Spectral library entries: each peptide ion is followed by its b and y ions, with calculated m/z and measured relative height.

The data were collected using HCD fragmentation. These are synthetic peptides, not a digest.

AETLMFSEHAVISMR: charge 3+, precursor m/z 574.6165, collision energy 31
[175.1190]=10.1 y1
[201.0870]=52.1 b2
[302.1347]=17.7 b3
[306.1594]=2.7 y2
[393.1915]=16.2 y3
[407.2236]=26.6 y7++
[415.2187]=1.9 b4
[471.7449]=4.5 y8++
[506.2755]=22.8 y4
[515.2609]=26.6 y9++
[546.2592]=3.1 b5
[588.7952]=75.8 y10++
[605.3439]=24.7 y5
[654.3154]=100.0 y11++
[676.3810]=41.5 y6
[710.8574]=36.0 y12++
[761.3812]=52.2 y13++
[813.4399]=35.3 y7
[825.9025]=3.1 y14++
[942.4825]=12.6 y8
[1029.5146]=22.5 y9
[1176.5830]=16.3 y10
[1307.6235]=7.3 y11

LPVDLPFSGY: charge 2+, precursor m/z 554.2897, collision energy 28
[182.0812]=100.0 y1
[211.1441]=2.4 b2
[239.1026]=74.5 y2
[310.2125]=3.0 b3
[326.1347]=24.8 y3
[425.2395]=34.6 b4
[538.3235]=49.6 b5
[570.2559]=30.9 y5
[635.3763]=12.3 b6
[683.3399]=1.9 y6
[782.4447]=24.9 b7
[869.4767]=13.5 b8
[926.4982]=27.2 b9

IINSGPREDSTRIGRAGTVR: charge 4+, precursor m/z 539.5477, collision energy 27
[175.1190]=6.7 y1
[227.1754]=8.7 b2
[391.8985]=100.0 y11+++
[430.2408]=23.6 y12+++
[432.2565]=2.4 y4
[525.2888]=10.7 y14+++
[551.6324]=3.9 b15+++
[576.6469]=3.7 y16+++
[605.6575]=9.0 y17+++
[628.0012]=2.1 b18+++
[643.6718]=88.7 y18+++
[661.0240]=5.0 b19+++
[681.3665]=30.0 y19+++
[867.4683]=4.3 b8
[982.4952]=18.2 b9

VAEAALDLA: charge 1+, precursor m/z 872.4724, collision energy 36
[171.1128]=66.2 b2
[203.1390]=9.4 y2
[300.1554]=100.0 b3
[318.1660]=3.5 y3
[371.1925]=57.7 b4
[442.2296]=13.2 b5
[670.3406]=3.4 b7

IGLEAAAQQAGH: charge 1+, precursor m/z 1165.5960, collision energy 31
[156.0768]=37.6 y1
[171.1128]=7.4 b2
[213.0982]=37.7 y2
[284.1353]=45.5 y3
[412.1939]=43.0 y4
[413.2395]=12.0 b4
[484.2766]=20.1 b5
[540.2525]=49.5 y5
[555.3137]=42.5 b6
[611.2896]=100.0 y6
[626.3508]=41.1 b7
[682.3267]=50.3 y7
[753.3638]=45.1 y8
[754.4094]=55.7 b8
[882.4680]=48.8 b9
[953.5051]=38.8 b10
[1010.5266]=22.4 b11
[1052.5120]=15.6 y11

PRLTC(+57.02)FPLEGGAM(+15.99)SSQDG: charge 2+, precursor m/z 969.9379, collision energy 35
[191.0663]=5.0 y2
[254.1611]=37.4 b2
[319.1248]=20.2 y3
[367.2452]=7.4 b3
[406.1569]=8.3 y4
[468.2929]=13.3 b4
[493.1889]=4.9 y5
[557.7893]=10.4 b9++
[586.3000]=12.7 b10++
[614.8108]=20.7 b11++
[628.3235]=35.4 b5
[650.3293]=10.8 b12++
[775.3920]=100.0 b6
[872.4447]=15.2 b7
[985.5288]=51.6 b8
[1114.5714]=98.9 b9
[1171.5929]=28.7 b10
[1228.6143]=36.7 b11
[1299.6514]=39.3 b12

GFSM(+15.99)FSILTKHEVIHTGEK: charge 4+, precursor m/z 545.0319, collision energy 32
[147.1128]=51.2 y1
[205.0972]=33.1 b2
[292.1292]=12.4 b3
[333.1768]=17.1 y3
[434.2245]=50.5 y4
[525.2723]=64.6 y9++
[531.2983]=16.1 y14+++
[536.2814]=19.1 b14+++
[571.2834]=35.4 y5
[580.3210]=35.5 y15+++
[589.3198]=17.0 y10++
[629.3329]=32.5 y16+++
[639.8437]=43.8 y11++
[658.3436]=52.1 y17+++
[684.3675]=27.6 y6
[696.3857]=76.7 y12++
[707.3663]=12.4 y18+++
[752.9277]=37.3 y13++
[783.4359]=20.4 y7
[796.4437]=71.0 y14++
[869.9780]=100.0 y15++
[912.4785]=34.0 y8
[1049.5375]=33.2 y9

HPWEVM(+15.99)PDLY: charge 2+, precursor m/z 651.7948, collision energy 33
[182.0812]=50.3 y1
[235.1190]=36.2 b2
[295.1652]=43.1 y2
[325.1583]=4.1 b5++
[398.6760]=25.6 b6++
[421.1983]=6.2 b3
[504.7158]=2.9 b8++
[507.2449]=16.1 y4
[550.2408]=17.6 b4
[649.3093]=65.1 b5
[796.3447]=100.0 b6
[1008.4244]=32.6 b8
[1121.5084]=6.1 b9

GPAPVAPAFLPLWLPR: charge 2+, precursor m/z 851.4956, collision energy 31
[155.0815]=7.3 b2
[175.1190]=1.7 y1
[226.1186]=9.7 b3
[272.1717]=6.0 y2
[323.1714]=4.0 b4
[385.2558]=4.5 y3
[422.2398]=7.0 b5
[493.2769]=19.1 b6
[571.3351]=2.5 y4
[590.3297]=0.9 b7
[605.3608]=4.9 y10++
[640.8793]=3.0 y11++
[684.4191]=0.5 y5
[738.9399]=4.3 y13++
[781.4719]=31.3 y6
[894.5560]=9.4 y7
[921.5193]=1.6 b10
[1041.6244]=7.9 y8
[1112.6615]=5.7 y9
[1209.7142]=100.0 y10
[1280.7513]=21.3 y11
[1379.8198]=4.0 y12
[1476.8726]=5.5 y13
[1547.9097]=3.0 y14

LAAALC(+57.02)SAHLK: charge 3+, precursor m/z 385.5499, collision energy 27
[147.1128]=29.9 y1
[185.1284]=43.6 b2
[256.1656]=17.4 b3
[260.1969]=11.2 y2
[327.2027]=12.1 b4
[358.1814]=14.2 y6++
[397.2558]=13.4 y3
[414.7234]=44.7 y7++
[450.2420]=34.2 y8++
[468.2929]=6.6 y4
[485.7606]=17.8 y9++
[521.2791]=20.0 y10++
[555.3250]=50.9 y5
[715.3556]=100.0 y6
[828.4396]=38.6 y7
[899.4767]=19.6 y8

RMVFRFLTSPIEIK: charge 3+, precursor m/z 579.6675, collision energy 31
[147.1128]=24.8 y1
[260.1969]=26.9 y2
[300.1918]=0.6 y5++
[345.6971]=2.4 b5++
[389.2395]=2.6 y3
[569.8131]=15.0 b9++
[599.3763]=1.3 y5
[618.3395]=1.8 b10++
[674.8815]=17.3 b11++
[675.8926]=6.0 y11++
[686.4083]=1.1 y6
[690.3868]=1.3 b5
[739.4028]=100.0 b12++
[787.4560]=2.4 y7
[795.9449]=16.3 b13++
[1047.6085]=1.1 y9

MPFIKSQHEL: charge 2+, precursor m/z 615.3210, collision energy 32
[132.1019]=4.9 y1
[229.1005]=17.6 b2
[371.1981]=5.5 y6++
[376.1689]=59.6 b3
[398.2034]=35.0 y3
[485.2524]=11.6 b8++
[489.2530]=12.4 b4
[501.2744]=12.6 y8++
[526.2620]=4.7 y4
[549.8007]=100.0 y9++
[613.2940]=32.7 y5
[741.3890]=75.0 y6
[832.4386]=3.3 b7
[854.4730]=45.2 y7
[969.4975]=6.2 b8
[1001.5414]=47.9 y8
[1098.5942]=30.6 y9

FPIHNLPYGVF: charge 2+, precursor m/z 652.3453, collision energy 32
[166.0863]=72.3 y1
[245.1284]=4.9 b2
[265.1547]=15.3 y2
[305.1608]=1.4 b5++
[322.1761]=1.4 y3
[358.2125]=1.6 b3
[361.7029]=9.1 b6++
[410.2292]=13.6 b7++
[485.2395]=1.5 y4
[491.7609]=3.0 b8++
[495.2714]=9.4 b4
[520.2716]=16.2 b9++
[569.8058]=1.6 b10++
[582.2922]=11.3 y5
[609.3143]=19.7 b5
[722.3984]=89.3 b6
[819.4512]=3.8 b7
[982.5145]=12.9 b8
[1039.5360]=100.0 b9
[1138.6044]=18.1 b10